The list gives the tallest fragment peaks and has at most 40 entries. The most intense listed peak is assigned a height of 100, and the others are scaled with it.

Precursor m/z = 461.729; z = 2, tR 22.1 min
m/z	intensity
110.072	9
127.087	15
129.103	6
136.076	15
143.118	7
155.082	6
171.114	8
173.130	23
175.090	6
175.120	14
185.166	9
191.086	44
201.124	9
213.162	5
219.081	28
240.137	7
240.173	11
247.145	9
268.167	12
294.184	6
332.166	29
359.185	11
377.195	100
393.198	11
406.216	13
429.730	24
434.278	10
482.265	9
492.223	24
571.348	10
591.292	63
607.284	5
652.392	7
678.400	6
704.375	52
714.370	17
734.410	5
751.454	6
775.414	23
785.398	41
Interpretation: M[Oxidation]AIVDW[Oxidation]R
Match confidence: 0.90
Other possibilities: none
Molecular formula: C40H63N11O12S | Bond coverage: 6 of 6 | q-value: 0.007
Fragment ions:
377.195 y2
591.292 y4
704.375 y5
191.086 a2
332.166 b3
219.081 b2
429.730 p-CH4SO 2+
492.223 y3
775.414 y6
175.120 y1
268.167 b3-CH4SO
359.185 y2-H2O
185.166 int(IV-CO)
482.265 b5-CH4SO
155.082 b2-CH4SO
213.162 int(IV)

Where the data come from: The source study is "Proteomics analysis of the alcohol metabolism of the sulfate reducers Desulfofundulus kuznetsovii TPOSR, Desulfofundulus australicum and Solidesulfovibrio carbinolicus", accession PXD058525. Sample conditions: material: cells; genotype: wild type; treatment: electron donor: methanol; dose: 20 mM; medium: sulfate basal medium with cobalt and vitamin B12; time: mid-exponential phase. Proteins were proteolysed with trypsin. The peptide ions were fragmented by HCD; the mass spectrometer was Orbitrap Exploris 480.